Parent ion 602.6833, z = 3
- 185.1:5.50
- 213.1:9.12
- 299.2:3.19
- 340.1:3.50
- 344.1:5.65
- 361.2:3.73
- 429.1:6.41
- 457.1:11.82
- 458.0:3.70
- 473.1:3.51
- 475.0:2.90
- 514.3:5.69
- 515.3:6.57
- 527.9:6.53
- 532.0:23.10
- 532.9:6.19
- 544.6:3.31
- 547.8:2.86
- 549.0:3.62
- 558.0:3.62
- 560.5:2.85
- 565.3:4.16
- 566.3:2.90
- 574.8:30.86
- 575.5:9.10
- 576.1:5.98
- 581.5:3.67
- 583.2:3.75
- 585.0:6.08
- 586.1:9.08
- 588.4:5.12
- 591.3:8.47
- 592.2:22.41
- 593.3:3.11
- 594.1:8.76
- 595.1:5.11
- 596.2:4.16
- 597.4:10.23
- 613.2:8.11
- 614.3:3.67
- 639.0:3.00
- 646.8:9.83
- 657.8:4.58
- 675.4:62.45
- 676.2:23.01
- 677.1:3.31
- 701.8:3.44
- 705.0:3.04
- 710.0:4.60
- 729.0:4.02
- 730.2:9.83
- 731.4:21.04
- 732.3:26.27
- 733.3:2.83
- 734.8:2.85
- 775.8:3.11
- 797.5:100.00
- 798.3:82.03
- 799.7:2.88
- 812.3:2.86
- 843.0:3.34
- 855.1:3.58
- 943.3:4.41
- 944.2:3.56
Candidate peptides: {"LVMLGVPNKPLELHVF": 0.99}
Theoretical neutral mass: 1805.0273 Da; Precursor mass error: +0.4 ppm; Matched intensity: 43%; Bond coverage: 5 of 15; Observed mass: 1805.028 Da; Order taken from the database: L1-V2, G5-V6, P7-E12, L13-F16
Peak assignments:
- a2, 185.1
- b2, 213.1
- b3, 344.1
- b4, 457.1
- b4 isotope, 458.0
- y4, 515.3
- y14(3+), 532.0
- y10(2+), 597.4
- b6, 613.2
- b6 isotope, 614.3
- y11(2+) or b12(2+), 646.8
- y12(2+), 675.4
- y13(2+), 732.3
- y14(2+), 797.5

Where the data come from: Proteins were digested with trypsin. Method used for fragmentation: CID. Fragment masses are of low resolution, good to about 0.5 m/z.